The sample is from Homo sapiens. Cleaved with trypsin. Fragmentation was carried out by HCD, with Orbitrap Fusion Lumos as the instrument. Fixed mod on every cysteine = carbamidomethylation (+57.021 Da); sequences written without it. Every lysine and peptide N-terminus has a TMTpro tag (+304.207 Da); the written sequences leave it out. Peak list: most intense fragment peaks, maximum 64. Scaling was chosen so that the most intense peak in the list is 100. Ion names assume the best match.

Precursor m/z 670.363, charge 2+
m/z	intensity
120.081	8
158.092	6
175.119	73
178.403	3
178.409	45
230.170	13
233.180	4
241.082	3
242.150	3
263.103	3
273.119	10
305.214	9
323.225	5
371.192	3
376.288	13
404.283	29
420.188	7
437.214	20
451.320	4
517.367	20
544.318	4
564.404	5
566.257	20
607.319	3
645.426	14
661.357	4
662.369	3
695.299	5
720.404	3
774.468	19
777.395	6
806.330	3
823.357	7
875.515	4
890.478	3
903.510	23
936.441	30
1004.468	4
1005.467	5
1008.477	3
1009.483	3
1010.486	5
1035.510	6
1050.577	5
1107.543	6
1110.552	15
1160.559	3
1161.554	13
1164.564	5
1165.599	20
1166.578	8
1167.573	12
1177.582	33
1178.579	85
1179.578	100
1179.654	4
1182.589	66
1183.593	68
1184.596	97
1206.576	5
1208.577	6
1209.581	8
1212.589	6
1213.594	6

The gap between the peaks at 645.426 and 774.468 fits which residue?
The separation is 129.042, consistent with glutamate (E) at residue mass 129.043.

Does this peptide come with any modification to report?
Negative.

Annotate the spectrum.
120.081 immonium F; 158.092 y1-17; 175.119 y1; 273.119 y2-17; 305.214 cleaved tag; 371.192 IQE internal; 376.288 a1; 404.283 b1; 420.188 y3-17; 437.214 y3; 517.367 b2; 566.257 y4; 645.426 b3; 661.357 prec-18(2+); 695.299 y5; 774.468 b4; 806.330 y6-17; 823.357 y6; 875.515 a5; 903.510 b5; 936.441 y7; 1050.577 b6; 1165.599 b7

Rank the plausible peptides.
VIQEEFDR
ID confidence: almost certain

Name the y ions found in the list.
y1, y3, y4, y5, y6 and y7.

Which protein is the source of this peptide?
Dipeptidyl peptidase 9 (DPP9, Q86TI2), residues 245 to 252 (not unique: other genes encoding it, 1).